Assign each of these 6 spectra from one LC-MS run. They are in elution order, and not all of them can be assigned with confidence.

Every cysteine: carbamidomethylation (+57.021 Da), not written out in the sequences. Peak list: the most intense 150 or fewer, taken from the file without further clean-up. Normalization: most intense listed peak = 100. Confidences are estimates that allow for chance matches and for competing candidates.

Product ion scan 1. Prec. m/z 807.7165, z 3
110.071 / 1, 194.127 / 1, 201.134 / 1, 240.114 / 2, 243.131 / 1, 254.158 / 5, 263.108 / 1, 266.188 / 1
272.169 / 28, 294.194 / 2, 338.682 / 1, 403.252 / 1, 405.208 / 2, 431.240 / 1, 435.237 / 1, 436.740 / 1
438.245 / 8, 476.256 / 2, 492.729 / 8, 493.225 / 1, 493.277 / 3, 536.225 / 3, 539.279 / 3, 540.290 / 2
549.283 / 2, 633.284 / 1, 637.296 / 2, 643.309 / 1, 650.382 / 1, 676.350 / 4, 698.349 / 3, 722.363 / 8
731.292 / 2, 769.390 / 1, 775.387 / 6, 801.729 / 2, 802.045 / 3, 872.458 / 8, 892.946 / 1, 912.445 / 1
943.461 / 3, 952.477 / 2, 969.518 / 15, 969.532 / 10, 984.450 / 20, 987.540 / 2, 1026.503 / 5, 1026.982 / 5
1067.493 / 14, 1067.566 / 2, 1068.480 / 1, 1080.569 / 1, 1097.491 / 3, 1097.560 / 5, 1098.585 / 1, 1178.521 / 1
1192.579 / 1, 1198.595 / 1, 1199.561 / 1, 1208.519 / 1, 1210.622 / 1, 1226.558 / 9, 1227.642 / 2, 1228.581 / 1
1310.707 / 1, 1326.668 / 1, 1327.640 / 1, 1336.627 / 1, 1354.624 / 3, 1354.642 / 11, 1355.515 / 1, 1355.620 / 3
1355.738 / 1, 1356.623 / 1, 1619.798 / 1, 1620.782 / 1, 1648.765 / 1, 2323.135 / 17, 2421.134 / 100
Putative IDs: {"PRPAAGGDFDIEQPPVHTPS[Phospho]PR": 0.90}
Peak labels: 110.071 is Imm-H; 254.158 is b2; 272.169 is y2; 338.682 is y6-H3PO4++; 431.240 is PPVH internal; 435.237 is PVHT internal; 436.740 is y8-H3PO4++; 438.245 is y4-H3PO4; 476.256 is b5-NH3; 492.729 is b10++; 536.225 is y4; 549.283 is y10-H3PO4++; 676.350 is y6-H3PO4; 722.363 is b8; 802.045 is p-NH3+++; 872.458 is y8-H3PO4; 892.946 is b17++; 943.461 is b18++; 969.532 is y9-H3PO4; 984.450 is b10; 1026.503 is b20-H3PO4++; 1026.982 is y19-H2O++; 1067.493 is y9; 1097.560 is y10-H3PO4; 1178.521 is y10-NH3; 1226.558 is b12; 1336.627 is b13-H2O; 1354.642 is b13; 2421.134 is p

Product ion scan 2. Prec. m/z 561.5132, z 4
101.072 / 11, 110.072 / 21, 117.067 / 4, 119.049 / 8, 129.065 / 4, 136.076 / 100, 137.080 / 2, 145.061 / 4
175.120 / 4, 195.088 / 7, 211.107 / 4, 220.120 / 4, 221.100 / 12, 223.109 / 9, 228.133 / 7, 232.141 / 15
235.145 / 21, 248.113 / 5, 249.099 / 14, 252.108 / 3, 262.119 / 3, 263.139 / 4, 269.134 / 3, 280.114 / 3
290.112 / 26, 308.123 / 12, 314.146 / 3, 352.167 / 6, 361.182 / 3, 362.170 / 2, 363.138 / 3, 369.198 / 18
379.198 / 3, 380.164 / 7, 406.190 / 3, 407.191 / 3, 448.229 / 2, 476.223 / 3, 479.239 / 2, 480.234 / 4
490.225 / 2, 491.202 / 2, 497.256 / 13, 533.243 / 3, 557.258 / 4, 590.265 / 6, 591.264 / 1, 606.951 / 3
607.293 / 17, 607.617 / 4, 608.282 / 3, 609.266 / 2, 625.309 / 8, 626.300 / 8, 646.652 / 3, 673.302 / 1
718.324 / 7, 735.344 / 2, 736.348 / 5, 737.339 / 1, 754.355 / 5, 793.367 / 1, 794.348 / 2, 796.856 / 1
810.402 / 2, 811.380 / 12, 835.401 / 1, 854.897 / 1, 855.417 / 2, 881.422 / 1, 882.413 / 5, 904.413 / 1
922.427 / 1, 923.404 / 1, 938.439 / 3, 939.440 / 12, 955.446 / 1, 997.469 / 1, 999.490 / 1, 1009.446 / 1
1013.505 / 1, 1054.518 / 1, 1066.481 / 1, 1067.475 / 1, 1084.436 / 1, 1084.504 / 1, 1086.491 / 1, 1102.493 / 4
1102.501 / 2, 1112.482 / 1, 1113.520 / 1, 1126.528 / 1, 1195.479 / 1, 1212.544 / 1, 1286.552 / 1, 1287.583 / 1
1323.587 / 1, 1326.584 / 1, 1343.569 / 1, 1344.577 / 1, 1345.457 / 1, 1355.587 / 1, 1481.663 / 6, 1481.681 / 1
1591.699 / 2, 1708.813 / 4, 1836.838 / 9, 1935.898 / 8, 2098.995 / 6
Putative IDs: {"GSYVQVQHGGQYGAGQQ[Deamidated]QHGR": 0.65, "GSYVQVQHGGQYGAGQ[Deamidated]QQHGR": 0.30}
The site of the modification is ambiguous.
Peak labels for the first candidate: 101.072 is Imm-Q; 110.072 is Imm-H; 117.067 is a2; 129.065 is GA internal; 136.076 is Imm-Y; 137.080 is Imm-Y isotope; 145.061 is b2; 175.120 is y1; 195.088 is HG internal; 228.133 is VQ internal; 232.141 is y2; 235.145 is YV-CO internal; 252.108 is HGG internal; 263.139 is YV internal; 290.112 is b3-H2O; 308.123 is b3; 314.146 is GAGQ internal; 352.167 is y3-NH3; 369.198 is y3; 380.164 is QHGG internal; 406.190 is y7++; 480.234 is y4-NH3; 497.256 is y4; 557.258 is p-NH3++++; 609.266 is y5-NH3; 626.300 is y5; 736.348 is b15-H2O++; 737.339 is y6-NH3; 754.355 is y6; 794.348 is y7-NH3; 796.856 is y15-NH3++; 811.380 is y7; 854.897 is y16++; 881.422 is b8-H2O; 882.413 is y8; 922.427 is y9-NH3; 938.439 is b9-H2O; 939.440 is y9; 1084.504 is y20-H2O++; 1102.501 is y10; 1287.583 is y12; 1344.577 is y13; 1481.663 is y14; 1708.813 is y16; 1836.838 is y17; 1935.898 is y18; 2098.995 is y19

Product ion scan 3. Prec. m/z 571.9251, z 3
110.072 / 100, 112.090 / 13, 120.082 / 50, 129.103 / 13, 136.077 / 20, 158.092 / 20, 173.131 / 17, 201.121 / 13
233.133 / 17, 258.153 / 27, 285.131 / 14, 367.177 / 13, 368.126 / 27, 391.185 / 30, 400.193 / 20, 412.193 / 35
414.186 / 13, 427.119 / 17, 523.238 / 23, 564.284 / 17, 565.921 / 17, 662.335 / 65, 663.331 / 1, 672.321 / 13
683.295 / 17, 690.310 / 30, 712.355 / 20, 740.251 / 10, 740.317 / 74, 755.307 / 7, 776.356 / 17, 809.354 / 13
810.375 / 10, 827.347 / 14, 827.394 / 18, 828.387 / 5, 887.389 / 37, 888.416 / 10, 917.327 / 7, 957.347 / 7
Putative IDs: {"ESGRPYHFGEESYR": 0.80}
Peak labels: 110.072 is Imm-H; 120.082 is Imm-F; 136.077 is Imm-Y; 158.092 is y1-NH3; 285.131 is HF internal; 412.193 is b4-H2O; 414.186 is b7++; 565.921 is p-H2O+++; 672.321 is b6-H2O; 683.295 is y5; 690.310 is b6; 740.317 is y6; 809.354 is b7-H2O; 827.394 is b7; 887.389 is y7

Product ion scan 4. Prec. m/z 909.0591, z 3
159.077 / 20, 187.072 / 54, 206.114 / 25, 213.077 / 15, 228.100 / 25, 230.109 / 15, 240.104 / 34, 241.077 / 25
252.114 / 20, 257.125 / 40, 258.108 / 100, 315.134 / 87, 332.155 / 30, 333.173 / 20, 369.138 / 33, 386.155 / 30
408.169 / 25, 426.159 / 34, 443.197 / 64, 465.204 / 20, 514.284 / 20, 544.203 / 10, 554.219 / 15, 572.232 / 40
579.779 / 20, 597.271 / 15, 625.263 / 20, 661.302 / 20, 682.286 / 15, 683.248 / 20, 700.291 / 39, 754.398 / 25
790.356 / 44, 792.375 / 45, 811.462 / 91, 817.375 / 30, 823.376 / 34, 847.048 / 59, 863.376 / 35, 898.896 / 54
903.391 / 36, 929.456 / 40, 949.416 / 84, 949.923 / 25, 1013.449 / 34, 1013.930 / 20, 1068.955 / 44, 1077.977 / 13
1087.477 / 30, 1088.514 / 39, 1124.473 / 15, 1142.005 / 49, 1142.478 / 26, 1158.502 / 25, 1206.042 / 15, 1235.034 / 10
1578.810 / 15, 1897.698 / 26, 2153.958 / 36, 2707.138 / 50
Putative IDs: {"DAAGQQ[Deamidated]QQTAM[Oxidation]AGEYAGTHGTEATGEK": 0.65, "DAAGQQQ[Deamidated]QTAM[Oxidation]AGEYAGTHGTEATGEK": 0.30}
The site of the modification is ambiguous.
Peak labels for the first candidate: 159.077 is a2; 187.072 is b2; 257.125 is QQ internal; 258.108 is b3; 315.134 is b4; 333.173 is y3; 426.159 is b5-NH3; 443.197 is b5; 554.219 is b6-H2O; 572.232 is b6; 579.779 is y12++; 661.302 is y13++; 682.286 is b7-H2O; 700.291 is b7; 792.375 is y8; 863.376 is y17++; 898.896 is y18++; 903.391 is p-NH3+++; 949.416 is y19++; 949.923 is y19++ isotope; 1013.449 is y20++; 1068.955 is y21-NH3++; 1142.005 is y22++; 1206.042 is y23++; 2153.958 is y21

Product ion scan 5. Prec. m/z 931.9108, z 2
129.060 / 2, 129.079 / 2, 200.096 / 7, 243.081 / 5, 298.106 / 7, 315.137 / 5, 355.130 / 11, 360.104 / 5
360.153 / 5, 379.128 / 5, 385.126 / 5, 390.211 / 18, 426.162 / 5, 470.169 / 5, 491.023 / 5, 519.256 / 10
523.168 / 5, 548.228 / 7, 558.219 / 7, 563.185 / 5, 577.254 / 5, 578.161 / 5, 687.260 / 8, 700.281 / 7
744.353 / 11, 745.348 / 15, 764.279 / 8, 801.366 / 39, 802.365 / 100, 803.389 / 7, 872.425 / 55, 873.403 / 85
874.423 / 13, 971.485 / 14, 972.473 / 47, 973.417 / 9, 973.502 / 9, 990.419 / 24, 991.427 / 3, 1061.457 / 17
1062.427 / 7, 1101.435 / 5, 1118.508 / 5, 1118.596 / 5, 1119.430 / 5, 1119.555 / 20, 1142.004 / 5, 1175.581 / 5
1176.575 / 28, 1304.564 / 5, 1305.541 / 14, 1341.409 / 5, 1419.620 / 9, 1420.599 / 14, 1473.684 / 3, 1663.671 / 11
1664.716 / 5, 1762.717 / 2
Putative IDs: {"AQDQDEGFVAGPEQ[Deamidated]QSR": 0.95}
Peak labels: 298.106 is b3-NH3; 315.137 is b3; 390.211 is y3; 426.162 is b4-NH3; 519.256 is y4; 558.219 is b5; 687.260 is b6; 745.348 is y6; 802.365 is y7; 873.403 is y8; 972.473 is y9; 990.419 is b9; 991.427 is b9 isotope; 1061.457 is b10; 1101.435 is b11-NH3; 1119.555 is y10; 1176.575 is y11

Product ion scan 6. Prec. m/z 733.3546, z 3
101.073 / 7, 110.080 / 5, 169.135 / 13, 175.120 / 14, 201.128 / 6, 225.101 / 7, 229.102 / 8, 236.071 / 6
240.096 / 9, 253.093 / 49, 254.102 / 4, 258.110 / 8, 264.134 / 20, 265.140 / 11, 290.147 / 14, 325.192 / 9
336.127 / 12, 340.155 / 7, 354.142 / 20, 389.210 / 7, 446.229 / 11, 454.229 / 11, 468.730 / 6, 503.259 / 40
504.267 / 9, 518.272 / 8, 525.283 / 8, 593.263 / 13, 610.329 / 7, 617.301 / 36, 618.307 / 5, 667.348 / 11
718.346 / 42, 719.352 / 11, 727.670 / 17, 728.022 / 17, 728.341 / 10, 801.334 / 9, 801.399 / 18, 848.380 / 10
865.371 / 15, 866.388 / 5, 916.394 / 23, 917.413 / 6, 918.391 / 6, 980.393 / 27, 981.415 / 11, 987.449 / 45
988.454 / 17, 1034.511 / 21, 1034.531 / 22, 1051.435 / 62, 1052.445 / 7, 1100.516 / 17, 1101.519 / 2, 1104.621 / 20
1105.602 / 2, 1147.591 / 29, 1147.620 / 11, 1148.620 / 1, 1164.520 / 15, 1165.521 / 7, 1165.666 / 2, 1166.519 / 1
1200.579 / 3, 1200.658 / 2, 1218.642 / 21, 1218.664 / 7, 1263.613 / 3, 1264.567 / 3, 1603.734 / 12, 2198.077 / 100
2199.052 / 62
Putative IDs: {"DHTKPVQ[Deamidated]QVLADM[Oxidation]TNGGVDR": 0.45, "DHTKPVQQ[Deamidated]VLADM[Oxidation]TNGGVDR": 0.45}
The site of the modification is ambiguous.
Peak labels for the first candidate: 175.120 is y1; 225.101 is a2; 253.093 is b2; 258.110 is Q[Deamidated]Q internal; 290.147 is y2; 336.127 is b3-H2O; 354.142 is b3; 389.210 is y3; 446.229 is y4; 454.229 is PVQ[Deamidated]Q internal; 503.259 is y5; 504.267 is y5 isotope; 617.301 is y6; 618.307 is y6 isotope; 667.348 is b12++; 718.346 is y7; 719.352 is y7 isotope; 727.670 is p-NH3+++; 865.371 is y8; 980.393 is y9; 987.449 is y10-CH4SO; 988.454 is y10-CH4SO isotope; 1034.531 is b9; 1051.435 is y10; 1052.445 is y10 isotope; 1147.620 is b10; 1148.620 is b10 isotope; 1164.520 is y11; 1165.521 is y11 isotope; 1166.519 is y11 2nd isotope; 1200.658 is b11-H2O; 1218.642 is b11; 1263.613 is y12

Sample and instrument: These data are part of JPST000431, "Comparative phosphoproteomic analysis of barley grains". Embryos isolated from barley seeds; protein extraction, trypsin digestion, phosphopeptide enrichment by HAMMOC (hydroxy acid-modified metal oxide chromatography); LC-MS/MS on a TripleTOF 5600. Sample details: organism: Hordeum vulgare; material: seed embryo; extract: phosphopeptide enrichment (HAMMOC). Protein cleavage by trypsin. The experiment used TripleTOF 5600 as its mass spectrometer.